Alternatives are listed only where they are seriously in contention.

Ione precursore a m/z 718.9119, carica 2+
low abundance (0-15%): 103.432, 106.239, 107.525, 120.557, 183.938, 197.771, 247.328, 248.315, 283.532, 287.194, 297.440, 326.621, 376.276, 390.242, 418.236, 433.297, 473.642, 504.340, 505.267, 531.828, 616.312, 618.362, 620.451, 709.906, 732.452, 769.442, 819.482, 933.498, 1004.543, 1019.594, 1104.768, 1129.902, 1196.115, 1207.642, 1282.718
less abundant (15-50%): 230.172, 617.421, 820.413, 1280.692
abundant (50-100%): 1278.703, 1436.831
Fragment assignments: 230.172 intact tag, 287.194 b1, 376.276 y1, 390.242 a2, 418.236 b2, 433.297 y2, 504.340 y3, 505.267 b3, 617.421 y4, 618.362 b4, 709.906 precursor-H2O(2+), 732.452 y5, 819.482 y6, 820.413 b6, 933.498 b7, 1004.543 b8, 1019.594 y8, 1436.831 precursor
Assignment: [TMT6plex]-GMSISDLAGK[TMT6plex]
Confidence: 99%
Other candidates: none close
Calculated mass: 1435.8110 Da
Bond coverage: 9 of 9
Protein's organism: Mus musculus
Precursor neutral mass: 1435.809 Da
Residues the ladder does not order: none

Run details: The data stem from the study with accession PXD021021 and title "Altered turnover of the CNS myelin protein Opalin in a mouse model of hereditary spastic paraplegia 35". The sample under study is from Mus musculus. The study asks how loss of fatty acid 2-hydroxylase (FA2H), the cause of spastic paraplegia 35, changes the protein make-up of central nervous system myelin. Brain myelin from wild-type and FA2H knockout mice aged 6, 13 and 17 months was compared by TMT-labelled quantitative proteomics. Sample conditions: material: brain myelin; mixed conditions: wild type and FA2H knockout at 6, 13 and 17 months. Digestion of the proteins employed trypsin. The experiment used LTQ Orbitrap Velos as its mass spectrometer. Where isotope peaks gave a fragment's charge, it was converted to its singly charged m/z.